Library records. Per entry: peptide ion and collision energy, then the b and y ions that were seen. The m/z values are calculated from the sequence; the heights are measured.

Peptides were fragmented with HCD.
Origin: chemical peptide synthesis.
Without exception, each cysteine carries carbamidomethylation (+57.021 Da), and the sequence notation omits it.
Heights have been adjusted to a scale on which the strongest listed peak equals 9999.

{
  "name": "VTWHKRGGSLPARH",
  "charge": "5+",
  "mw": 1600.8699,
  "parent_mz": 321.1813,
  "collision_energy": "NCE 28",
  "mz": [156.077, 201.123, 240.638, 289.165, 308.172, 312.178, 340.696, 360.212, 383.215, 405.899, 407.228, 461.754, 467.925, 480.268, 539.815, 608.344, 737.405],
  "i": [5585, 149, 6235, 174, 230, 2968, 360, 5102, 5449, 8095, 509, 563, 811, 9999, 3576, 1039, 504],
  "assignment": ["y1+", "b2+", "y4++", "b7+++", "b8+++", "y2+", "y6++", "y10+++", "y3+", "y11+++", "b11+++", "b8++", "y12+++", "y4+", "y10++", "y11++", "y7+"]
}

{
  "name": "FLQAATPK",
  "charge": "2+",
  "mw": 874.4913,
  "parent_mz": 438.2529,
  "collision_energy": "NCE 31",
  "mz": [147.113, 244.166, 261.160, 308.177, 345.213, 364.719, 389.218, 416.250, 460.255, 487.287, 531.293, 615.346, 728.430],
  "i": [2110, 6108, 2464, 276, 1498, 236, 782, 956, 157, 3852, 294, 9999, 2457],
  "assignment": ["y1+", "y2+", "b2+", "y6++", "y3+", "y7++", "b3+", "y4+", "b4+", "y5+", "b5+", "y6+", "y7+"]
}

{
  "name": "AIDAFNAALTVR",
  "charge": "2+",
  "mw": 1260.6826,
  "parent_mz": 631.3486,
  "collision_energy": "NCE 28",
  "mz": [175.119, 185.128, 274.187, 300.155, 371.193, 375.235, 446.256, 488.319, 518.261, 539.288, 559.356, 595.830, 630.393, 632.304, 703.341, 744.436, 891.505, 962.542, 1077.569],
  "i": [1093, 5048, 685, 7250, 3571, 2693, 538, 2524, 1039, 316, 4587, 394, 4365, 585, 883, 8974, 7299, 3156, 9999],
  "assignment": ["y1+", "b2+", "y2+", "b3+", "b4+", "y3+", "y8++", "y4+", "b5+", "y10++", "y5+", "y11++", "y6+", "b6+", "b7+", "y7+", "y8+", "y9+", "y10+"]
}

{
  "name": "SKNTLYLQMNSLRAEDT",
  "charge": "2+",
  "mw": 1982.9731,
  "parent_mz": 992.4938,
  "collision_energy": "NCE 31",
  "mz": [216.134, 330.177, 431.225, 544.309, 591.273, 704.357, 707.372, 791.389, 820.456, 905.432, 948.515],
  "i": [9999, 5790, 3413, 2837, 3283, 1594, 2129, 2546, 1372, 5092, 1634],
  "assignment": ["b2+", "b3+", "b4+", "b5+", "y5+", "y6+", "b6+", "y7+", "b7+", "y8+", "b8+"]
}